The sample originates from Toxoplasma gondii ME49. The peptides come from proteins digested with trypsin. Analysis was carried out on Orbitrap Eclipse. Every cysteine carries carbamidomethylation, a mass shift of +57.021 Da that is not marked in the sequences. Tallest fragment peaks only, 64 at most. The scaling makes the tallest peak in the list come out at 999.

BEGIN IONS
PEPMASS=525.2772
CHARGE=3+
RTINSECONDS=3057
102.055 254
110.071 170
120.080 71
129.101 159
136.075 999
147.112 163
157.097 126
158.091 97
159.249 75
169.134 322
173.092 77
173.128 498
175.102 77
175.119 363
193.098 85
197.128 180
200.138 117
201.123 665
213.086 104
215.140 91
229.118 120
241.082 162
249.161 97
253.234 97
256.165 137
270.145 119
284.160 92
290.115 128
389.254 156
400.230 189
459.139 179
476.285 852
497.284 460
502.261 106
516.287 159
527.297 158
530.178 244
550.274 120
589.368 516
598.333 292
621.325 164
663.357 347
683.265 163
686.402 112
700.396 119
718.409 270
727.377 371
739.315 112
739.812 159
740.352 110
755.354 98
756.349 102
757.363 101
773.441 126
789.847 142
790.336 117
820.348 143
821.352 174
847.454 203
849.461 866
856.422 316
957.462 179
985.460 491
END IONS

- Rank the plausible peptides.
  QRLEAEEELSTLR (99%)

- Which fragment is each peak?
  102.06 immonium E, 158.09 y1-NH3, 175.12 y1, 389.25 y3, 476.29 y4, 527.30 b4, 589.37 y5, 598.33 b5, 700.40 y6-H2O, 718.41 y6, 727.38 b6, 847.45 y7, 856.42 b7, 957.46 a8, 985.46 b8

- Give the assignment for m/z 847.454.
  m/z 847.454: y7, the last 7 residues (EELSTLR), charge 1+.

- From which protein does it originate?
  Uncharacterized protein (TGME49_254570, S8GSZ6), residues 1201 to 1213.

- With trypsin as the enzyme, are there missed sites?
  The number of missed sites is 1: after R2.

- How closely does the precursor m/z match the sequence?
  The error is -0.6 ppm, given a calculated m/z of 525.2775.